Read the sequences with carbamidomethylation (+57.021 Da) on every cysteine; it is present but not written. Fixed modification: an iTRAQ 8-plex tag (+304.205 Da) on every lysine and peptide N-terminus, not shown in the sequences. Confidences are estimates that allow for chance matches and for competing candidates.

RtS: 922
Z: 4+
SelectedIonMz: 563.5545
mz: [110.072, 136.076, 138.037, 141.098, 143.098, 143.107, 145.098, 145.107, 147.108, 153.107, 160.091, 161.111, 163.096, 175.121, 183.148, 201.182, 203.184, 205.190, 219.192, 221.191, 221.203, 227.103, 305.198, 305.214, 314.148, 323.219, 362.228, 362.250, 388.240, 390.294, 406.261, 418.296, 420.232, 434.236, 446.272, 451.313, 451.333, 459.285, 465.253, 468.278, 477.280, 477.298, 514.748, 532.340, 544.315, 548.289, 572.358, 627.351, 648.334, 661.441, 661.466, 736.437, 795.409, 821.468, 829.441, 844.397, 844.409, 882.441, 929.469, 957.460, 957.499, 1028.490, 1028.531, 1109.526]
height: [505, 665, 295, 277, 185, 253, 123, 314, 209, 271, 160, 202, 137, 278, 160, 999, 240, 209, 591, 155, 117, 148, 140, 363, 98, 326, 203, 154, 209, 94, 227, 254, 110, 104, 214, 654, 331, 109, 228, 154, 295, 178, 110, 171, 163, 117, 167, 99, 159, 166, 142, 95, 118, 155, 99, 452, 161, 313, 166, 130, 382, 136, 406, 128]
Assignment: TAFSKPESFSDATVR 90%
Modifications: only the fixed ones; Formula: C86[13C]14H159N25[15N]2O31; Bond coverage: 8 of 14; Precursor neutral mass: 2250.189 Da
Peak identities:
305.214  cleaved tag
882.441  y8
175.121  y1
406.261  b1
446.272  y4
477.298  b2
572.358  b5^2
648.334  y6
795.409  y7
459.285  b2-H2O

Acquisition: The sample is from Arachis hypogaea. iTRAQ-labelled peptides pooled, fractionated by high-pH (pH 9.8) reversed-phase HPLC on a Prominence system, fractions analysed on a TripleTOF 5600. Sample conditions: run type: fraction series; material: shell; extract: high-pH reversed-phase peptide fraction; itraq channels: mixed treatment conditions. For digestion, trypsin was used. Instrument = TripleTOF 5600.